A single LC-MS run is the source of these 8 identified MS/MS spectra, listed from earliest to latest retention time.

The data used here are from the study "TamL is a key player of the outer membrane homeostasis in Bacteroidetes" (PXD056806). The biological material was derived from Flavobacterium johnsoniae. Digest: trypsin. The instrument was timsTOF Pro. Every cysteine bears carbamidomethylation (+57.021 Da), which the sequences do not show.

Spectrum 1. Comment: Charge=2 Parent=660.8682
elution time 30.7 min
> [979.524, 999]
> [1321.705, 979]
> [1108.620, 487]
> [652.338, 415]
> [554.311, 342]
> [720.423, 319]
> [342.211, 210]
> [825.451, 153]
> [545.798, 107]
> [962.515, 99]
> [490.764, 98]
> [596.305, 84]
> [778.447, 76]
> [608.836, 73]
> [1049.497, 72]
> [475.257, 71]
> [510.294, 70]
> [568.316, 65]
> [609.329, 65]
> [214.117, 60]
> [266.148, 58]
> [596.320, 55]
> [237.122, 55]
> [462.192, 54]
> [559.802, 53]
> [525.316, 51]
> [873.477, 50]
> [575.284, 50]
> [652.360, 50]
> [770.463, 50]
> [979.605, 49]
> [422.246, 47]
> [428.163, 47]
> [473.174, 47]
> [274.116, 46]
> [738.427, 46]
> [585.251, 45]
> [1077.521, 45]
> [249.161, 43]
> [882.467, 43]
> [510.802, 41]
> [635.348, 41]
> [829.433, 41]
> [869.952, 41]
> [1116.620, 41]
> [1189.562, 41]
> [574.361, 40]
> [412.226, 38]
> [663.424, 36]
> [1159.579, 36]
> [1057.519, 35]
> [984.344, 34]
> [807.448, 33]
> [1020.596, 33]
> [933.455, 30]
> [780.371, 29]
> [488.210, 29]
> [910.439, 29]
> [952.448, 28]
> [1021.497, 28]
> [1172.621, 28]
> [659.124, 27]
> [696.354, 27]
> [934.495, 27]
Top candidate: NVKPGSYTISVR 0.90
Theoretical neutral mass: 1319.7197 Da; From protein: Iron complex outermembrane recepter protein (SAMN05444388_104265, A0A1M5MQV2); Location: 67-78
Peaks accounted for: {"214.117": "b2+", "342.211": "b3+", "422.246": "b4-NH3+", "545.798": "y10-NH3++", "554.311": "y10++", "652.360": "precursor-NH3++", "738.427": "y6+", "807.448": "y7-H2O+", "825.451": "y7+", "829.433": "b8-H2O+", "882.467": "y8+", "979.524": "y9+"}

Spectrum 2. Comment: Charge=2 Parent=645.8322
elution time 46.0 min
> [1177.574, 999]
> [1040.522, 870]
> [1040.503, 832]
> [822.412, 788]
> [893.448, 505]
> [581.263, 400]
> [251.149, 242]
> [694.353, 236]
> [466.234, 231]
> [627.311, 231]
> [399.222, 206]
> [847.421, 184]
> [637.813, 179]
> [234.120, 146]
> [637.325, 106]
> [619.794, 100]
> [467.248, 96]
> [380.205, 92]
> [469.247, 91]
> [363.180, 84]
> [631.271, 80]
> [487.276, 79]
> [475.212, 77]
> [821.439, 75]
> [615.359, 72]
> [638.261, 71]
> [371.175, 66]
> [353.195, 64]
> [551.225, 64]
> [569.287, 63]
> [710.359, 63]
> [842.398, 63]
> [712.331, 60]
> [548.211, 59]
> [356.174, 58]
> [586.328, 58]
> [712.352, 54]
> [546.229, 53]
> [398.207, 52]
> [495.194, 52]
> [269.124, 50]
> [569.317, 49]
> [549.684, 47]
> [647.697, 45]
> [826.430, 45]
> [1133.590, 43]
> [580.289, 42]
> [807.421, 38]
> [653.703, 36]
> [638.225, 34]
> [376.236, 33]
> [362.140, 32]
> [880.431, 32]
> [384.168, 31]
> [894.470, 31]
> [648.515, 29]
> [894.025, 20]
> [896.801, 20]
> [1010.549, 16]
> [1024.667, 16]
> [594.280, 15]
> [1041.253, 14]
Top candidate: LHFAQLDYQR 0.99
Theoretical neutral mass: 1289.6517 Da; From protein: Membrane fusion protein, cobalt-zinc-cadmium efflux system (SAMN05444388_1254, A0A1M6Y228); Location: 137-146
Peaks accounted for: {"251.149": "b2+", "356.174": "internal-HFA", "380.205": "b3-H2O+", "466.234": "y3+", "469.247": "b4+", "580.289": "b5-NH3+", "581.263": "y4+", "637.325": "precursor-NH3++", "694.353": "y5+", "807.421": "b7-H2O+", "822.412": "y6+", "893.448": "y7+", "1040.522": "y8+", "1177.574": "y9+"}

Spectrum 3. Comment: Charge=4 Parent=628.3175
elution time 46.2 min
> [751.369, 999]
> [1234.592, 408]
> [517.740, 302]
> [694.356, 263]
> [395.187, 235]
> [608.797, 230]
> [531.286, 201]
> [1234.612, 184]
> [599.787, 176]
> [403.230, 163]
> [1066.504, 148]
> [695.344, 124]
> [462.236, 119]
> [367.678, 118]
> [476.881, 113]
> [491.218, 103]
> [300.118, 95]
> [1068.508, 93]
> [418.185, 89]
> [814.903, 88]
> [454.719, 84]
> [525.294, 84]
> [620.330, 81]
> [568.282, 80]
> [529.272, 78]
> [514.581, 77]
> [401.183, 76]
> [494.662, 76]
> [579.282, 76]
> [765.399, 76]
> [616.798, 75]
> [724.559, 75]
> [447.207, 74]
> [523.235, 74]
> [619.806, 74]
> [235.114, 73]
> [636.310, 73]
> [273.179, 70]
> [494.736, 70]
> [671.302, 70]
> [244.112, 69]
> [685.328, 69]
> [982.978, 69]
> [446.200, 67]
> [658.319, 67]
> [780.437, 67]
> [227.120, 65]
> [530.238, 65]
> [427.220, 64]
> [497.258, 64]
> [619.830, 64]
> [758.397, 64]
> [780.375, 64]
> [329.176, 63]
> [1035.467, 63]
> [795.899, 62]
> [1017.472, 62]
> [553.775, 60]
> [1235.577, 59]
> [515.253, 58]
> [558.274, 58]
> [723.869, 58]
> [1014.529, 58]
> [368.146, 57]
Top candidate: VTPHHGGQGYVTPIDSIGYQAANK 0.90
Theoretical neutral mass: 2509.2350 Da
Peaks accounted for: {"367.678": "y7-NH3++", "403.230": "y4+", "427.220": "internal-TPID", "517.740": "b10++", "531.286": "y5+", "558.274": "b11-H2O++", "608.797": "b12-H2O++", "694.356": "y6+", "751.369": "y7+", "780.375": "b15++", "814.903": "b16-H2O++", "1017.472": "b10-NH3+", "1066.504": "y10+", "1234.592": "b12+"}

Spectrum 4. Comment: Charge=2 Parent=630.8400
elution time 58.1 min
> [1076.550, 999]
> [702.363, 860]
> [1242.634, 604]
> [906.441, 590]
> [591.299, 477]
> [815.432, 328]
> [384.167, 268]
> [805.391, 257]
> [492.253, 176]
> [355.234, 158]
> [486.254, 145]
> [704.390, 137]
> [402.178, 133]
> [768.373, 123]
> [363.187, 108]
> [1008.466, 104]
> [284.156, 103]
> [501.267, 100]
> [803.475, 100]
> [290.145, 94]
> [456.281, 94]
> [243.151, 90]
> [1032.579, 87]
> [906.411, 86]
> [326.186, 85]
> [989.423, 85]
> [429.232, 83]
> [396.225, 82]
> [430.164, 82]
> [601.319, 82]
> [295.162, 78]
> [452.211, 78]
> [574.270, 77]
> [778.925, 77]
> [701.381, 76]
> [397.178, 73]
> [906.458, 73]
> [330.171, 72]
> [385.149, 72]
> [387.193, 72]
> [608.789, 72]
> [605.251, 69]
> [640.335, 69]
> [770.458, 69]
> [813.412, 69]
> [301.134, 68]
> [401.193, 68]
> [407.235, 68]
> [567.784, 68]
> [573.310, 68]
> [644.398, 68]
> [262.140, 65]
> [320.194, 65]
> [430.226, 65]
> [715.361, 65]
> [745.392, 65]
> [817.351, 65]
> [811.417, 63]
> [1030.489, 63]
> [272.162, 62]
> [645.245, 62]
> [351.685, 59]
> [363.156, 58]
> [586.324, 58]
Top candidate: AIGLTDVTIDDK 0.90
Theoretical neutral mass: 1259.6609 Da; From protein: Peptidase T (pepT, A0A1M5PV13); Location: 44-55
Peaks accounted for: {"262.140": "y2+", "272.162": "internal-GLT", "355.234": "b4+", "429.232": "internal-LTDV", "456.281": "b5+", "574.270": "y5-NH3+", "591.299": "y5+", "805.391": "y7+", "906.441": "y8+", "1076.550": "y10+"}

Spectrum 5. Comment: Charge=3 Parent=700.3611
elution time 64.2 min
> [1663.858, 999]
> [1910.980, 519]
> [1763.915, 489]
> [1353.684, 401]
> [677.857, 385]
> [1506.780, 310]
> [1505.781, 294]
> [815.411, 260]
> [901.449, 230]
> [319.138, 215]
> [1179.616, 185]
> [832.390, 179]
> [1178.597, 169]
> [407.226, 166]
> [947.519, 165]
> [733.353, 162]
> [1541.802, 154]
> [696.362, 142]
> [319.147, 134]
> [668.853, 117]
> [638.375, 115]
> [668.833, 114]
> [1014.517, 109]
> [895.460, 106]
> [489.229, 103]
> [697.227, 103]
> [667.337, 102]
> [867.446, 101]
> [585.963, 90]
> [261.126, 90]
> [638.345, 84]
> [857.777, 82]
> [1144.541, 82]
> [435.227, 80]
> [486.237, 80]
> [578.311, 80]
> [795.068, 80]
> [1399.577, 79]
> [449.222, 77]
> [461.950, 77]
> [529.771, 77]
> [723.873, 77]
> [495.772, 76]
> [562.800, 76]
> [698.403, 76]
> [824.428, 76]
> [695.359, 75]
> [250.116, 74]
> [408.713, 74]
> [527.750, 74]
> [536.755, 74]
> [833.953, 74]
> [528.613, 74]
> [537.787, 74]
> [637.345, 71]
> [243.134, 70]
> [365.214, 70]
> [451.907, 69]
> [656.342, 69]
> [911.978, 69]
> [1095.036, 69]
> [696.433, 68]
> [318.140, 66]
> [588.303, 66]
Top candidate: STFVSATNITMLNDSEKIK 0.90
Theoretical neutral mass: 2098.0616 Da; From protein: T9SS C-terminal target domain-containing protein (SAMN05444388_104392, A0A1M5N246); Location: 290-308
Peaks accounted for: {"318.140": "b3-H2O+", "407.226": "a4+", "435.227": "b4+", "637.345": "y11-H2O++", "1178.597": "y10+", "1506.780": "y13+", "1763.915": "y16+", "1910.980": "y17+"}
Further peaks fit a co-eluting peptide: LDKDNFVKNEQLPIEFNDAHAALR (4+), giving y6+ 638.375, b6+ 733.353, y8+ 867.446, y12+ 1353.684

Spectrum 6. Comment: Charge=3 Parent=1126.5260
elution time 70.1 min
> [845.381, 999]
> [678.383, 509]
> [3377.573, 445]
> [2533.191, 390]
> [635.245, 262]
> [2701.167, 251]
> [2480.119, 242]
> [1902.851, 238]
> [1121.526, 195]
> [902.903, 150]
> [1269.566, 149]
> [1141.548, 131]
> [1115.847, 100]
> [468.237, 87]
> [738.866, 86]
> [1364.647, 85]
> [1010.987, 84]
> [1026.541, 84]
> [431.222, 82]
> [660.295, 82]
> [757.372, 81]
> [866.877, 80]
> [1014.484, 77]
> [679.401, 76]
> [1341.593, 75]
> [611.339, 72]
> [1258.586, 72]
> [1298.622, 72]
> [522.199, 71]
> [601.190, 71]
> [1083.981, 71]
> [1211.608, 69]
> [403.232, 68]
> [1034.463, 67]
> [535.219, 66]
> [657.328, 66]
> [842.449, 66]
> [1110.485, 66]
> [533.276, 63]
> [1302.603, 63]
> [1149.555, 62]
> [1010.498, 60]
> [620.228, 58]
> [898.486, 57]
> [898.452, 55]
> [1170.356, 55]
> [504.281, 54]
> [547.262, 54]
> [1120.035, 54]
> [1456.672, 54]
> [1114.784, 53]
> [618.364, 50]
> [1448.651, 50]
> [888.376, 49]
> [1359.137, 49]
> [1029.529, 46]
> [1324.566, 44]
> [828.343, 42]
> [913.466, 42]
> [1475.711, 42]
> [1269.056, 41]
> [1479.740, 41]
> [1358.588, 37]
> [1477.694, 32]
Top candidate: YGDANNPIPAETDPNYAVYTANQGYPIGYTK 0.90
Theoretical neutral mass: 3376.5524 Da; From protein: Protein involved in gliding motility SprA (SAMN05444388_101261, A0A1M5G5I4); Location: 2115-2145
Peaks accounted for: {"635.245": "b6+", "678.383": "y6+", "828.343": "b8-NH3+", "845.381": "b8+", "1010.498": "y18++", "1026.541": "y9+", "1211.608": "y11+", "1258.586": "y23-NH3++", "1358.588": "b13+", "1475.711": "y13+", "1477.694": "y27-NH3++", "1902.851": "b18+", "2480.119": "b23+", "2533.191": "y23+", "3377.573": "precursor+"}

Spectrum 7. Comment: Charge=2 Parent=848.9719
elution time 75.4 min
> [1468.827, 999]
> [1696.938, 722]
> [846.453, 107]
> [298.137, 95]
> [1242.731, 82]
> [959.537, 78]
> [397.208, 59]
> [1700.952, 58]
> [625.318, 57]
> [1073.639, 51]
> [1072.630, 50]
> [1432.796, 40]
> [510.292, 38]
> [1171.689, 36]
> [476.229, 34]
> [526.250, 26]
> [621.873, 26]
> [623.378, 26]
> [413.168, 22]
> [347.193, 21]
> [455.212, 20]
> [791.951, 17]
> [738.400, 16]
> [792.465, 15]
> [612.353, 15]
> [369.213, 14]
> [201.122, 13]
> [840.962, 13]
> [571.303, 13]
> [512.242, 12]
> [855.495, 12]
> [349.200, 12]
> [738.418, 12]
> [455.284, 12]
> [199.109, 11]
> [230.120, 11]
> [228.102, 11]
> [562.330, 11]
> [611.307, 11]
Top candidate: DIPEAVLIEKLEEAK 0.99
Theoretical neutral mass: 1695.9295 Da; From protein: Regulator of cell morphogenesis and NO signaling (SAMN05444388_11232, A0A1M6ZMF3); Location: 46-60
Peaks accounted for: {"201.122": "a2+", "298.137": "internal-PEA", "347.193": "y3+", "397.208": "internal-PEAV", "455.212": "b4+", "455.284": "internal-VLIE", "476.229": "y4+", "510.292": "internal-PEAVL", "526.250": "b5+", "571.303": "y5-H2O+", "621.873": "y11++", "623.378": "internal-PEAVLI", "625.318": "b6+", "738.400": "b7+", "846.453": "y7+", "959.537": "y8+", "1072.630": "y9+", "1073.639": "y9+ M+1", "1171.689": "y10+", "1242.731": "y11+", "1468.827": "y13+", "1696.938": "precursor+"}

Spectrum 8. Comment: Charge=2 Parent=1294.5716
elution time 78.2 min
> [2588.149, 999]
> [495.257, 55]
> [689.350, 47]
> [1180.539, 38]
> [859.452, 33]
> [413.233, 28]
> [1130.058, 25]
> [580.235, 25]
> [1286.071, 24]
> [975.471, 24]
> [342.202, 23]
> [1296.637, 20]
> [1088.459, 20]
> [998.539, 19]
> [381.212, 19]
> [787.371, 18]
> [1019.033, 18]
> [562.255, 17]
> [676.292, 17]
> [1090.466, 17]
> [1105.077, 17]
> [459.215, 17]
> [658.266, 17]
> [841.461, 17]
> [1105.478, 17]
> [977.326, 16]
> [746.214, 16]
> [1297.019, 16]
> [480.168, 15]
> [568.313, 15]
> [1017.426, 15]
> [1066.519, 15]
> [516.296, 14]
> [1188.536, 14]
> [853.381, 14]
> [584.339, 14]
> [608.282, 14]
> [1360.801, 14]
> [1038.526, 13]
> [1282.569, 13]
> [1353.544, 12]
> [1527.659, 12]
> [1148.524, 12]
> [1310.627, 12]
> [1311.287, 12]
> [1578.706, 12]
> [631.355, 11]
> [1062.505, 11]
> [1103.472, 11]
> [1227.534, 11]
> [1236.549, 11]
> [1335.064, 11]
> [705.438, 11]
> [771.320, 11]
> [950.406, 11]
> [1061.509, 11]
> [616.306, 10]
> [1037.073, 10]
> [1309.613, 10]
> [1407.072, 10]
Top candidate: LDAIFEGLDSSSSYSYDGWNSFK 0.90
Theoretical neutral mass: 2587.1391 Da; From protein: Uncharacterized protein (SAMN05444388_101456, A0A1M5GKI6); Location: 636-658
Peaks accounted for: {"381.212": "y3+", "413.233": "b4+", "495.257": "y4+", "689.350": "b6+", "841.461": "b8-H2O+", "853.381": "y7+", "859.452": "b8+", "950.406": "y17++", "1061.509": "b10+", "1062.505": "b10+ M+1", "1088.459": "y19++", "1103.472": "y9+", "1148.524": "b11+", "1180.539": "y21++", "1286.071": "precursor-NH3++", "1527.659": "y13+", "2588.149": "precursor+"}